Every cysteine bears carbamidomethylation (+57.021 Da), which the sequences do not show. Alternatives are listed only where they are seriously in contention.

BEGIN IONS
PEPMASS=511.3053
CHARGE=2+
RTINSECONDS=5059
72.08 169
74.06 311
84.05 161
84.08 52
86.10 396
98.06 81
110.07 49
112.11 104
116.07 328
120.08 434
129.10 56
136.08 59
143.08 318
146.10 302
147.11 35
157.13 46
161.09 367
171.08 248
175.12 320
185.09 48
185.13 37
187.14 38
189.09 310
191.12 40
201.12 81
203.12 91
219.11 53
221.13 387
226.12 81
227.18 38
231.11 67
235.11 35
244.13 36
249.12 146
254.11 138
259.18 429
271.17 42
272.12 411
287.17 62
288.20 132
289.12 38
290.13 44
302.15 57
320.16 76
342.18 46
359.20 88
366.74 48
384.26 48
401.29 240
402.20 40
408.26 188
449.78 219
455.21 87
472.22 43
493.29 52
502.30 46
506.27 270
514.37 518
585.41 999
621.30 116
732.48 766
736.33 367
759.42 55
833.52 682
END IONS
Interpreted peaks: y1 at 175.12, y2 at 288.20, y3 at 401.29, y4 at 514.37, y5 at 585.41, y6 at 732.48, y6²⁺ at 366.74, y7 at 833.52, b2 at 189.09, b3 at 290.13, y2-NH3 at 271.17, y3-NH3 at 384.26, y7-H2O²⁺ at 408.26, b2-H2O at 171.08, b3-H2O at 272.12, a2 at 161.09, p-H2O²⁺ at 502.30, int. AL-CO at 157.13, int. AL at 185.13, int. FA-CO at 191.12, int. FA at 219.11, int. TF-CO at 221.13, int. LL at 227.18, int. TF-H2O at 231.11, int. TF at 249.12, int. TFA-H2O at 302.15, int. TFA at 320.16, immonium T at 74.06, immonium L/I at 86.10, immonium F at 120.08
Assignment: STTFALLLR (secure, 99%)
PTMs: none; Chemical formula: C47H80N12O13; Mass error: -0.7 ppm; Bond coverage: 7 of 8; Precursor neutral mass: 1020.596 Da; Residues the ladder does not order: S1-T2

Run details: Organism of origin: Methylocystis hydrogenophila. Sample details: strain: SC2; material: cells. Proteins were cut into peptides with trypsin. The peptides were measured on Q Exactive.